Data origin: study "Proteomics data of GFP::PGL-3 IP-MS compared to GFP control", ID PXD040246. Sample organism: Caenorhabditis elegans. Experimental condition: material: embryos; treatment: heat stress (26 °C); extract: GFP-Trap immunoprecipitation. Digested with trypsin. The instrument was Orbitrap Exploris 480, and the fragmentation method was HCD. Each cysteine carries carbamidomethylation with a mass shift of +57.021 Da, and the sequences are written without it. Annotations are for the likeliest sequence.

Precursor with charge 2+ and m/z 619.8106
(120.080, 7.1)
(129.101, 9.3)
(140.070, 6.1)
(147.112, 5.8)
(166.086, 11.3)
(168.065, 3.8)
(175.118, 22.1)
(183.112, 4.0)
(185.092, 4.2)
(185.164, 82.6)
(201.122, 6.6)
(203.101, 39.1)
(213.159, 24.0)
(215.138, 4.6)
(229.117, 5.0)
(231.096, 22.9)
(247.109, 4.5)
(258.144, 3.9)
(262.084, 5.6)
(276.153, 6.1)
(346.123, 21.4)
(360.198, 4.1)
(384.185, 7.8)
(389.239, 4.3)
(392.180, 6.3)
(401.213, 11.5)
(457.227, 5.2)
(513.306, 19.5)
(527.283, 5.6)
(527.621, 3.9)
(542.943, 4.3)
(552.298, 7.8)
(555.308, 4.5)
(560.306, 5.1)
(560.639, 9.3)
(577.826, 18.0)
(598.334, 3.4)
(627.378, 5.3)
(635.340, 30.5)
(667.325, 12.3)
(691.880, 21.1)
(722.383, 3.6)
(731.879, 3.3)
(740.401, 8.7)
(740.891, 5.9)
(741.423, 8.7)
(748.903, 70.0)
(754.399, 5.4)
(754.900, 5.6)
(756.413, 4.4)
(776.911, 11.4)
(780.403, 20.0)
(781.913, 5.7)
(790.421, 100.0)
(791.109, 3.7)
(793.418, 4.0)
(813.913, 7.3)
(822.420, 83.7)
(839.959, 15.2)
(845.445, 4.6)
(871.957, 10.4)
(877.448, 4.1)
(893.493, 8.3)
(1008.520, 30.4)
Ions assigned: [(147.112, "y1 +K"), (276.153, "y2 +E"), (389.239, "y3 +I"), (552.298, "y4 +Y"), (667.325, "y5 +D"), (780.403, "y6 +L"), (893.493, "y7 +I"), (1008.520, "y8 +D"), (231.096, "b2 +TE"), (346.123, "b3 +D"), (129.101, "y1-18"), (258.144, "y2-18"), (203.101, "a2")]
Peptide call: TEDILDYIEK
Probability: 99%
PTMs: none | Formula: C55H87N11O21 | Precursor error: -0.9 ppm | Matched intensity: 21% | Bond coverage: 8 of 9 | Protein match: Kynureninase (kynu-1, Q18026) | Residues: 214-223 | Residues whose order the peaks leave open: T1-E2